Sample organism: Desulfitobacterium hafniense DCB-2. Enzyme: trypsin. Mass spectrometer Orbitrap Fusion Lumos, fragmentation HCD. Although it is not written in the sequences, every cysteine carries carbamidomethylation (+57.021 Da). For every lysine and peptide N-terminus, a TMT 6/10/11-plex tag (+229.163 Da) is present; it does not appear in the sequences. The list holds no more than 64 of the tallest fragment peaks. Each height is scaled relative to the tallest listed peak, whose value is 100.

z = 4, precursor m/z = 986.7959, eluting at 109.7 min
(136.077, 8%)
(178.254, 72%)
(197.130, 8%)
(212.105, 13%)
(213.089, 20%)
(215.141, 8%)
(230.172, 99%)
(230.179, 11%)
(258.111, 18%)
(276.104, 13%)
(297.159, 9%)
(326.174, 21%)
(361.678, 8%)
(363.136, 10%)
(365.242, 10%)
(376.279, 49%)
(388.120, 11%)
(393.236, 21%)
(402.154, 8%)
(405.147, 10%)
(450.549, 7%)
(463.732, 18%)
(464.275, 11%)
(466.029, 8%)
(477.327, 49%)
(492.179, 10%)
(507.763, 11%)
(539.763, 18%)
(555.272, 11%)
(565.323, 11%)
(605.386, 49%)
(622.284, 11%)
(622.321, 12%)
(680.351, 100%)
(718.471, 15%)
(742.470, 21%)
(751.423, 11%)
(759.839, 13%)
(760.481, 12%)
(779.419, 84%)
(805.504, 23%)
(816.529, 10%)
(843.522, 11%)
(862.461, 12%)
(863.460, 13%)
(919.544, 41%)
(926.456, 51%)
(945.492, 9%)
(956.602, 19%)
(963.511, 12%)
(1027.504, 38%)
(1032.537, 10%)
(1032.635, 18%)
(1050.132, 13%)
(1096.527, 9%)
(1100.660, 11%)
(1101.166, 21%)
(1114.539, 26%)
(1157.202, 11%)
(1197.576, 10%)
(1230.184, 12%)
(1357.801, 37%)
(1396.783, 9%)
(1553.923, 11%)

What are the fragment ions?
376.279: y1
477.327: y2
605.386: y3
718.471: y4
805.504: y5
919.544: y6
1032.635: y7
1357.801: y10
1553.923: y12
1050.132: y15++
1100.660: y16++
1157.202: y17++
393.236: b1
464.275: b2
565.323: b3
680.351: b4
779.419: b5
926.456: b6
1027.504: b7
1114.539: b8
862.461: b6-CH4SO
963.511: b7-CH4SO
1096.527: b8-H2O
1197.576: b9-CH4SO
365.242: a1
751.423: a5
197.130: internal PV
213.089: internal PD
215.141: internal IT
258.111: internal QE
276.104: internal M[Oxidation]Q
326.174: internal PDI
363.136: internal SM[Oxidation]Q
405.147: internal M[Oxidation]QE
492.179: internal SM[Oxidation]QE
136.077: immonium Y
230.172: cleaved tag
1101.166: y16++ M+1

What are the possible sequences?
YATDVM[Oxidation]TSM[Oxidation]QEIITTSKPVPDILNSLQTK
Confidence: 99%
Other candidates: n/a

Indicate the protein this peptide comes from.
Extracellular solute-binding protein family 1 (Dhaf_2627, B8FVE4), residues 401 to 429.